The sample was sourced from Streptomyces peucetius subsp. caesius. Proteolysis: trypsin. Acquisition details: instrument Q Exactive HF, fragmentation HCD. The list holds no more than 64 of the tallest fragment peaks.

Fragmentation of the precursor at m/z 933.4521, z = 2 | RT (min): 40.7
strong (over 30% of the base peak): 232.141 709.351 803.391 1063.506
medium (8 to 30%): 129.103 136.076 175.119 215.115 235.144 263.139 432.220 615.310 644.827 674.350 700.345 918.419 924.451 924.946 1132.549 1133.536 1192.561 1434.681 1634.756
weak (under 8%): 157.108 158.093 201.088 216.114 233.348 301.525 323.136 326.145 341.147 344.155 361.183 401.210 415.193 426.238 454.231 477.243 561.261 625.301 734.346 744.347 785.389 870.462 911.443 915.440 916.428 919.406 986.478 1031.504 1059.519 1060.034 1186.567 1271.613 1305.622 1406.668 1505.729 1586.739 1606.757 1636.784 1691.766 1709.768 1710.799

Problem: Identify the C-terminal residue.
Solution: R (arginine).

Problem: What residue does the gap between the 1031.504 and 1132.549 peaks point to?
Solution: Observed 101.045, residue mass 101.048, matched to threonine (T).

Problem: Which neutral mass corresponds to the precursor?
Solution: 1864.890 Da; that is (m/z − 1.00728) times 2.

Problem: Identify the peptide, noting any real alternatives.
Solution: YVADERTLDELEAEGR
Confidence in the match: confident
Could also be: none

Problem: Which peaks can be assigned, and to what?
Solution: 175.119 (y1) | 232.141 (y2) | 361.183 (y3) | 432.220 (y4) | 561.261 (y5) | 674.350 (y6) | 803.391 (y7) | 918.419 (y8) | 1031.504 (y9) | 1132.549 (y10) | 644.827 (y11++) | 709.351 (y12++) | 263.139 (b2) | 734.346 (b6) | 1063.506 (b9) | 1192.561 (b10) | 1305.622 (b11) | 1434.681 (b12) | 1505.729 (b13) | 1634.756 (b14) | 1691.766 (b15) | 157.108 (y1-H2O) | 158.093 (y1-NH3) | 215.115 (y2-NH3) | 344.155 (y3-NH3) | 415.193 (y4-NH3) | 1271.613 (y11-NH3) | 700.345 (y12-H2O++) | 1586.739 (y14-NH3) | 235.144 (a2) | 1606.757 (a14) | 924.451 (parent-H2O++) | 201.088 (internal-EA) | 136.076 (immonium Y) | 924.946 (parent-H2O++ M+1)